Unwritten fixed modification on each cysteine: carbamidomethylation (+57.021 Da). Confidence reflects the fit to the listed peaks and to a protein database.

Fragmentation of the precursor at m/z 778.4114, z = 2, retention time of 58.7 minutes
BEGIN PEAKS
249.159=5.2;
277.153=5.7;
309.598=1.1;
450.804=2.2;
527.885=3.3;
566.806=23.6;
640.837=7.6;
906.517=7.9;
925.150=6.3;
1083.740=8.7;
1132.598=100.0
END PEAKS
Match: IYFPETNVFNALK (good)
Modified residues: none
Molecular formula: C75H110N16O20
Intensity explained: 83%
Bond coverage: 3 of 12
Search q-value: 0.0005
Order not shown by the fragments: I1-Y2, P4-E5, T6-K13
Labelled peaks:
mz,ion
249.159,a(2)
277.153,b(2)
566.806,y(10)++
906.517,y(8)
1132.598,y(10)

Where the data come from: Protease: trypsin. Spectra were acquired on Q Exactive.